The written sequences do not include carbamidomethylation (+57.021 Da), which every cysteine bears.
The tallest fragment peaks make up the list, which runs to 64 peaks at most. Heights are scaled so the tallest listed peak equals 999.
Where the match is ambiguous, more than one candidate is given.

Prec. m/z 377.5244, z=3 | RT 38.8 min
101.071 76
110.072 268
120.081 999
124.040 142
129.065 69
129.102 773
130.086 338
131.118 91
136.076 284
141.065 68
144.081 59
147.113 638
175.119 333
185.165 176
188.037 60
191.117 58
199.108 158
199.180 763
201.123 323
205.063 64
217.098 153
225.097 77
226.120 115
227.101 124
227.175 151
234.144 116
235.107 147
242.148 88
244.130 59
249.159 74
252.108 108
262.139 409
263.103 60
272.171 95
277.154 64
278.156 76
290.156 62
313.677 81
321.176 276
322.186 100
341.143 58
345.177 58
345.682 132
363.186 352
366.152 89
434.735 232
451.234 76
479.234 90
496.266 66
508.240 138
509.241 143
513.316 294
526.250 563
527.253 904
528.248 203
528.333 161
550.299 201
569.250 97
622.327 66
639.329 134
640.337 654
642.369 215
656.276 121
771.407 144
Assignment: FDPENPQKR
Estimated probability: 0.99
Other contenders: none in contention
Mods: none | Error: -0.2 ppm | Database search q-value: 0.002 | Precursor neutral mass: 1129.551 Da | Order not shown by the fragments: F1-D2, N5-K8
Peak annotations: y1 (175.119) | y5 (642.369) | y6 (771.407) | y7(2+) (434.735) | b2 (263.103) | a2 (235.107) | imm(Q) (101.071) | imm(F) (120.081)

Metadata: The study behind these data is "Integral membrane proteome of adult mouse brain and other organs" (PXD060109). The material is from Mus musculus. Experimental condition: genotype: wild type; material: intestine; extract: integral membrane fraction (carbonate-extracted); time: adult. The protease used was trypsin.